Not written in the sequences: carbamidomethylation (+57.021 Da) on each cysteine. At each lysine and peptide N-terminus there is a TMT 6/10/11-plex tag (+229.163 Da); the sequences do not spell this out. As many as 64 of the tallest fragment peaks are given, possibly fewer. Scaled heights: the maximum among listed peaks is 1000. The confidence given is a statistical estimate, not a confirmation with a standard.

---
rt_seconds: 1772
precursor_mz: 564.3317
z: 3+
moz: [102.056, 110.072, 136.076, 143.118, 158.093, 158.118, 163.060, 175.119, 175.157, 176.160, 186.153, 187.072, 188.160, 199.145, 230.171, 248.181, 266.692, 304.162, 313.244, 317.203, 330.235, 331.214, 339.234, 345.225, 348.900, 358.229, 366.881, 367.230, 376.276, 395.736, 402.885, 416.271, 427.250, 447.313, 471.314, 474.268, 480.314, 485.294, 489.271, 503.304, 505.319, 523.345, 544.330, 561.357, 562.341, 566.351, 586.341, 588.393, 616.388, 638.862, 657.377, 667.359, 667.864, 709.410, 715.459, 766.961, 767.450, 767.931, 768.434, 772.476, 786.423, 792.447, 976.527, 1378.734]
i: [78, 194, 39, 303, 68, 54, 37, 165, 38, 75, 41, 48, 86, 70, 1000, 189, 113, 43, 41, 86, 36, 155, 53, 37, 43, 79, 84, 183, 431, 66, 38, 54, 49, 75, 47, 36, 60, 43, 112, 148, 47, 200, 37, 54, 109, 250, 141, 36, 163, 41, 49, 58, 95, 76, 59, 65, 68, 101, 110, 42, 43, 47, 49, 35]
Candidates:
- SVSLVGEEERK, confident
Formula: C67[13C]8H129N17[15N]2O24
Theoretical neutral mass: 1689.9667 Da
Share of listed intensity explained: 38%
Cleavages seen: 10 of 10
Identified fragments:
  376.276 y1+
  266.692 y2++
  331.214 y3++
  395.736 y4++
  976.527 y6+
  317.203 b1+
  416.271 b2+
  503.304 b3+
  616.388 b4+
  715.459 b5+
  772.476 b6+
  485.294 b3-H2O+
  588.393 a4+
  102.056 E immonium
  230.171 cleaved tag

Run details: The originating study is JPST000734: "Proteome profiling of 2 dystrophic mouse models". Sample origin: Mus musculus. Sample conditions: strain: C57BL/6 background; material: tibialis anterior muscle; health: mixed: healthy and Duchenne muscular dystrophy models; time: 16 weeks of age; multiplexed genotypes: wild type, mdx, mdx52 (3 mice each); fraction: IEF fraction 72. Protein cleavage by trypsin. Precursors were fragmented using HCD; instrument: Q Exactive.